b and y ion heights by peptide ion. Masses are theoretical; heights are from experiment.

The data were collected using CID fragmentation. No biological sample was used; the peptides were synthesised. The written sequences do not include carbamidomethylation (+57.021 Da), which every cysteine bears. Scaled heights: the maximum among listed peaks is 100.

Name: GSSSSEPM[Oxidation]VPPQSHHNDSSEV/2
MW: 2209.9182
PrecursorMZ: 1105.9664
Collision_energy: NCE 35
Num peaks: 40
334.161 1 y3
406.157 1 b5
421.193 1 y4
535.199 1 b6
618.766 1 y11^2
632.252 1 b7
650.263 1 y6
667.292 1 y12^2
779.288 1 b8
781.339 2 b15^2
787.322 3 y7
790.344 2 y14^2
838.360 3 b16^2
838.870 32 y15^2
878.356 17 b9
895.874 7 b17^2
903.392 2 y16^2
924.381 3 y8
939.390 3 b18^2
946.908 3 y17^2
975.409 2 b10
982.906 4 b19^2
990.424 3 y18^2
1011.413 6 y9
1033.940 4 y19^2
1047.427 16 b20^2
1077.456 1 y20^2
1139.471 1 y10
1200.520 2 b12
1236.524 6 y11
1287.552 1 b13
1333.577 100 y12
1424.611 3 b14
1432.645 4 y13
1561.670 2 b15
1675.713 1 b16
1676.733 14 y15
1790.740 1 b17
1805.776 1 y16
1892.808 1 y17

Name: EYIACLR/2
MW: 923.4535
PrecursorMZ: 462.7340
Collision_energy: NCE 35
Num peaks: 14
175.119 12 y1
260.139 1 y4^2
288.203 41 y2
293.113 8 b2
316.681 32 y5^2
398.213 1 y6^2
406.197 6 b3
448.234 80 y3
477.234 2 b4
519.271 100 y4
632.355 22 y5
637.265 1 b5
750.349 1 b6
795.418 1 y6

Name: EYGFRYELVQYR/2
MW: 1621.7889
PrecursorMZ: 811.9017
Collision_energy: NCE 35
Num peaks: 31
293.113 1 b2
338.182 2 y2
350.135 1 b3
404.222 1 y6^2
466.241 5 y3
473.209 1 b7^2
485.753 1 y7^2
497.203 1 b4
529.751 1 b8^2
563.804 1 y8^2
565.309 6 y4
579.285 1 b9^2
637.338 2 y9^2
643.314 1 b10^2
653.304 5 b5
665.849 4 y10^2
678.393 20 y5
724.846 1 b11^2
747.380 100 y11^2
807.436 2 y6
816.367 2 b6
945.410 12 b7
970.499 23 y7
1058.494 6 b8
1126.600 1 y8
1157.563 12 b9
1273.669 1 y9
1285.621 9 b10
1330.690 1 y10
1448.684 7 b11
1493.754 1 y11

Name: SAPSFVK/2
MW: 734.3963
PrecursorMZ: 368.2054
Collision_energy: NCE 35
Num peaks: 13
147.113 1 y1
159.076 24 b2
246.181 1 y2
256.129 1 b3
289.171 100 y5^2
324.689 1 y6^2
343.161 1 b4
393.250 1 y3
480.282 1 y4
490.230 1 b5
577.334 70 y5
589.298 1 b6
648.372 1 y6

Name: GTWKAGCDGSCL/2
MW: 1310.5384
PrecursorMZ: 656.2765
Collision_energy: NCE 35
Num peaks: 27
292.133 33 y2
301.158 1 b6^2
345.156 11 b3
379.165 8 y3
381.174 2 b7^2
436.186 12 y4
467.198 4 b9^2
473.251 22 b4
484.202 7 y9^2
510.714 20 b10^2
544.288 37 b5
551.213 39 y5
577.242 88 y10^2
590.729 57 b11^2
601.309 35 b6
627.766 16 y11^2
711.244 27 y6
761.340 37 b7
768.265 40 y7
839.302 100 y8
876.367 33 b8
933.388 15 b9
967.397 42 y9
1020.420 53 b10
1153.476 10 y10
1180.451 3 b11
1254.524 1 y11

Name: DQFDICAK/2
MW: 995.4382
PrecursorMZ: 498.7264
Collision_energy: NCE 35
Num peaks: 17
147.113 1 y1
218.150 2 y2
244.093 34 b2
246.136 1 y4^2
303.649 1 y5^2
377.184 1 y6^2
378.181 10 y3
391.161 7 b3
441.213 2 y7^2
491.265 8 y4
506.188 3 b4
606.292 24 y5
619.272 6 b5
753.360 100 y6
779.303 3 b6
850.340 3 b7
881.419 1 y7